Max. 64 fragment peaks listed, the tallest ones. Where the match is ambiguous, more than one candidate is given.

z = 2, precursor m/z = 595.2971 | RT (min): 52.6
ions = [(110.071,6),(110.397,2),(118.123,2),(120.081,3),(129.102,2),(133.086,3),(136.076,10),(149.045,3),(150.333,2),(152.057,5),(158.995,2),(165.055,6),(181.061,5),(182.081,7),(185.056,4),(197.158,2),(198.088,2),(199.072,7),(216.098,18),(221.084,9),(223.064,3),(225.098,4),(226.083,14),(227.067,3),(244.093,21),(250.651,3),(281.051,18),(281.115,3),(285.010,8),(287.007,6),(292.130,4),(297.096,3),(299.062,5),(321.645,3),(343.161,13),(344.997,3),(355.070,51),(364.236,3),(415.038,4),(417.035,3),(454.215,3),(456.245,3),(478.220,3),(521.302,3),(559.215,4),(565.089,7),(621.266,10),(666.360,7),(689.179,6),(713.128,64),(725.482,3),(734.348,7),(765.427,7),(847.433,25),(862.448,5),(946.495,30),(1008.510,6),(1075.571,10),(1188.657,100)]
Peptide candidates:
1. NEVLIHSSQY (secure)
Chemical formula: C52H80N14O18; Share of listed intensity explained: 32%; Bonds covered: 5 of 9; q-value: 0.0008; From protein: Leucine--tRNA ligase, cytoplasmic (LARS1, Q9P2J5); Observed mass: 1188.580 Da
Peak assignments: 946.495: y8, 847.433: y7, 244.093: b2, 216.098: a2, 226.083: b2-H2O, 343.161: b3, 136.076: imm(Y), 621.266: y5, 182.081: y1, 734.348: y6, 110.071: imm(H), 1008.510: b9, 862.448: b8-H2O, 292.130: y2-H2O, 456.245: b4, 364.236: int(LIH), 227.067: b2-NH3

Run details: The sample was obtained from Homo sapiens. The sample: material: primary tumor tissue (rectum); clinical group: rectum adenocarcinoma; extract: HLA class I peptides (W6/32 immunoprecipitation). Keep in mind that nobody digested this sample with a protease before measuring it. The experiment used Orbitrap Ascend as its mass spectrometer.